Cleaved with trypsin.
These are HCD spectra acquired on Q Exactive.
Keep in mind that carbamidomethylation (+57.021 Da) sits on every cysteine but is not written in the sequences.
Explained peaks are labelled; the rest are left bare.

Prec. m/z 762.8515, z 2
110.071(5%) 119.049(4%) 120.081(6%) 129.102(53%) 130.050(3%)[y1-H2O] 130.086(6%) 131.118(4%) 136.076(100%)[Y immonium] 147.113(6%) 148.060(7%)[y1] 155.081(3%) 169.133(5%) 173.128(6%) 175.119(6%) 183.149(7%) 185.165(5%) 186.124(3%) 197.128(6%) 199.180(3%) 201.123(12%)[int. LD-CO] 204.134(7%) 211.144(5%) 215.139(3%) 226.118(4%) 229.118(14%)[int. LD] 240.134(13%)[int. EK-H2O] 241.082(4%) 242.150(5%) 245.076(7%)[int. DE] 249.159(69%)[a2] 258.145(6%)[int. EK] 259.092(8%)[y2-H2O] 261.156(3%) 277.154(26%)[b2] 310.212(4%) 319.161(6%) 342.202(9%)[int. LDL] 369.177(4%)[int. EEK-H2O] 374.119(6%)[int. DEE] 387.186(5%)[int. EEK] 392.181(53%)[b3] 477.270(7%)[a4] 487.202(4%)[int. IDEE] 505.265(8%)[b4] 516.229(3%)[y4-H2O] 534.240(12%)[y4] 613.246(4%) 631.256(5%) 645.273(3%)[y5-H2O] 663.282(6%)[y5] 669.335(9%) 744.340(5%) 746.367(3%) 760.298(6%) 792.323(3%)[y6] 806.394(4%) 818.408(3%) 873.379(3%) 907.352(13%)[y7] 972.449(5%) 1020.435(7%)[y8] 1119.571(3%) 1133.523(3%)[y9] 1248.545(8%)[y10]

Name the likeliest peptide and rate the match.
YLDLIDEEKEEE [confident, 99%]

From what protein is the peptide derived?
Small ribosomal subunit protein uS2 (rpsB, B5Y8I9, Coprothermobacter proteolyticus), residues 257 to 268.

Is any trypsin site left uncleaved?
1 skipped, after K9.